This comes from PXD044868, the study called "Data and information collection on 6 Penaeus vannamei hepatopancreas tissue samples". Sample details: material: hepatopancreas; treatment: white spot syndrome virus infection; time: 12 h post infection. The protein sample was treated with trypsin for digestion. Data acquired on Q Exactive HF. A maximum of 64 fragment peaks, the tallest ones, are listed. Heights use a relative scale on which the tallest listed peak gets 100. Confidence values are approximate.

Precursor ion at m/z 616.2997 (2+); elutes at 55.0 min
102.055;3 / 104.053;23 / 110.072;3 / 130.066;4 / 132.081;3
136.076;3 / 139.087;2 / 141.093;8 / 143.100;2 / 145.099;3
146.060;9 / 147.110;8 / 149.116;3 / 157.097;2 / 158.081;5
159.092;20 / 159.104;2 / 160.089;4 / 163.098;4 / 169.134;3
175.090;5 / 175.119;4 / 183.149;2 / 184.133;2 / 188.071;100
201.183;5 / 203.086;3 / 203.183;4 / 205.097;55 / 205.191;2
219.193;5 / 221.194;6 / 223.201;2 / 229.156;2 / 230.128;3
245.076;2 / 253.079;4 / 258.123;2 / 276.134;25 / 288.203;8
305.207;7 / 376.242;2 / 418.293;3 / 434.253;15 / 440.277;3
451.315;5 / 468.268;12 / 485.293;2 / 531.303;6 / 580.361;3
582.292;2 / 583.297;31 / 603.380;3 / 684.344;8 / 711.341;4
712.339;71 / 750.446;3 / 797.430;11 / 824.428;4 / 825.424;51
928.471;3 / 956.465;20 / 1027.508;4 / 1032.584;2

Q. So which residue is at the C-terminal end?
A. Tryptophan, written W.

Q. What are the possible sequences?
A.
1. [+304.2054]-YDEIMAW 98%

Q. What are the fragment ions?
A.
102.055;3 imm. E / 104.053;23 imm. M / 110.072;3 unassigned / 130.066;4 unassigned / 132.081;3 unassigned
136.076;3 imm. Y / 139.087;2 unassigned / 141.093;8 unassigned / 143.100;2 unassigned / 145.099;3 unassigned
146.060;9 unassigned / 147.110;8 unassigned / 149.116;3 unassigned / 157.097;2 unassigned / 158.081;5 unassigned
159.092;20 imm. W / 159.104;2 unassigned / 160.089;4 unassigned / 163.098;4 unassigned / 169.134;3 unassigned
175.090;5 internal MA-CO / 175.119;4 unassigned / 183.149;2 unassigned / 184.133;2 unassigned / 188.071;100 unassigned
201.183;5 unassigned / 203.086;3 internal MA / 203.183;4 unassigned / 205.097;55 y1 / 205.191;2 unassigned
219.193;5 unassigned / 221.194;6 unassigned / 223.201;2 unassigned / 229.156;2 unassigned / 230.128;3 unassigned
245.076;2 internal DE / 253.079;4 unassigned / 258.123;2 y2-H2O / 276.134;25 y2 / 288.203;8 unassigned
305.207;7 unassigned / 376.242;2 unassigned / 418.293;3 unassigned / 434.253;15 unassigned / 440.277;3 a1
451.315;5 unassigned / 468.268;12 b1 / 485.293;2 unassigned / 531.303;6 unassigned / 580.361;3 unassigned
582.292;2 unassigned / 583.297;31 b2 / 603.380;3 unassigned / 684.344;8 a3 / 711.341;4 unassigned
712.339;71 b3 / 750.446;3 unassigned / 797.430;11 a4 / 824.428;4 unassigned / 825.424;51 b4
928.471;3 a5 / 956.465;20 b5 / 1027.508;4 b6 / 1032.584;2 unassigned

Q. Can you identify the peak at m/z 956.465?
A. You are looking at b5 at m/z 956.465, which corresponds to the first 5 residues (YDEIM), charge 1+.

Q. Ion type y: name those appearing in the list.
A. y1 and y2.